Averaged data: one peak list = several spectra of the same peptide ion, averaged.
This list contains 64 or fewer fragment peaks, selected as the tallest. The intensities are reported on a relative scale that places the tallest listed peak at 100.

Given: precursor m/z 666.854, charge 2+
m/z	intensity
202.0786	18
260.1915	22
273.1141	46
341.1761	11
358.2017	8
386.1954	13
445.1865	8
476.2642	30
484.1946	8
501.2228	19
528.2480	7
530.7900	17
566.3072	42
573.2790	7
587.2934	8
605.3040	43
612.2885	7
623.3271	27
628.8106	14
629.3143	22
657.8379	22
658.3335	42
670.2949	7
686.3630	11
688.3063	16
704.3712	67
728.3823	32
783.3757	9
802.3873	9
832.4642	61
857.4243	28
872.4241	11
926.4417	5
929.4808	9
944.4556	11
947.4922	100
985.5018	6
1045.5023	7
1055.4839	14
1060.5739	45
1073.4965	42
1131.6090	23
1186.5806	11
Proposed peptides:
* SNALDKVESEIK	near certain
Formula: C56H97N15O22; Calculated monoisotopic mass: 1331.6933 Da; Share of listed intensity explained: 91%; Cleavages seen: 11 of 11; Order taken from the database: none
Peaks accounted for: 260.1915 (y(2)), 476.2642 (y(4)), 605.3040 (y(5)), 704.3712 (y(6)), 832.4642 (y(7)), 947.4922 (y(8)), 1060.5739 (y(9)), 530.7900 (y(9)++), 1131.6090 (y(10)), 566.3072 (y(10)++), 623.3271 (y(11)++), 202.0786 (b(2)), 273.1141 (b(3)), 386.1954 (b(4)), 501.2228 (b(5)), 629.3143 (b(6)), 728.3823 (b(7)), 857.4243 (b(8)), 944.4556 (b(9)), 1073.4965 (b(10)), 1186.5806 (b(11)), 587.2934 (y(5)-H2O), 686.3630 (y(6)-H2O), 929.4808 (y(8)-H2O), 484.1946 (b(5)-NH3), 612.2885 (b(6)-NH3), 926.4417 (b(9)-H2O), 1055.4839 (b(10)-H2O), 528.2480 (b(10)-H2O++), 358.2017 (a(4)), 1045.5023 (a(10)), 657.8379 (parent-H2O++), 658.3335 (parent-NH3++), 445.1865 (int(VESE))

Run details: The sample under study is from Zea mays. The fragments were produced by CID.